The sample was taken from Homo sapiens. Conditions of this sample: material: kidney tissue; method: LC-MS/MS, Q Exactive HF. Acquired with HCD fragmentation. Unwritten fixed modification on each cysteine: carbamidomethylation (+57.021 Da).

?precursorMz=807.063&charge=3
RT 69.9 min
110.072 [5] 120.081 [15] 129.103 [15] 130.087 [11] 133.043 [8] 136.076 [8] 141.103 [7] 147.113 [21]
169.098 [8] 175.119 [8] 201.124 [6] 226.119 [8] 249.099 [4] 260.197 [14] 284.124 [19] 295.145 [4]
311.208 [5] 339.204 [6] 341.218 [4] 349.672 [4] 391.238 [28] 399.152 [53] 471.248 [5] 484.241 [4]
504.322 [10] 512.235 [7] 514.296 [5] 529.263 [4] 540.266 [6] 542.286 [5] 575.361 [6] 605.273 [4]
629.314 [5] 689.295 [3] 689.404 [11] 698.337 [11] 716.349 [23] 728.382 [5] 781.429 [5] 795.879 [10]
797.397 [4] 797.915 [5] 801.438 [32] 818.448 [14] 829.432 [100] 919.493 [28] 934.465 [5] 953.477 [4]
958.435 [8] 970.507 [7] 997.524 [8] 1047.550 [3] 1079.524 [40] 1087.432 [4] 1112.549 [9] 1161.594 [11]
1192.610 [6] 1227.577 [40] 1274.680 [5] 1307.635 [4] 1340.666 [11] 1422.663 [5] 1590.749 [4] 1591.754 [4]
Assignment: RWQASSLPADDLCTENAIMLK - near certain
Calculated mass: 2418.1672 Da; Bonds covered: 17 of 20; Protein match: Cytoplasmic dynein 1 heavy chain 1 (DYNC1H1, Q14204); Residues: 3561-3581; Organism: Homo sapiens; Observed mass: 2418.167 Da
Peak identities: 129.10 y1-18 | 130.09 y1-17 | 133.04 imm(C(cam)) | 141.10 int(PA-28) | 147.11 y1 | 169.10 int(PA) | 201.12 int(SL) | 260.20 y2 | 284.12 int(PAD) | 349.67 b6-18(2+) | 391.24 y3 | 399.15 int(PADD) | 471.25 b3 | 504.32 y4 | 512.24 int(PADDL) | 540.27 y9(2+) | 542.29 b4 | 575.36 y5 | 629.31 b5 | 689.40 y6 | 698.34 b6-18 | 716.35 b6 | 795.88 y14(2+) | 801.44 a7 | 818.45 y7 | 829.43 b7 | 919.49 y8 | 958.44 b17(2+) | 997.52 b9 | 1079.52 y9 | 1112.55 b10 | 1192.61 y10 | 1227.58 b11 | 1307.64 y11 | 1340.67 b12 | 1422.66 y12 | 1590.75 y14 | 1591.75 y14 isotope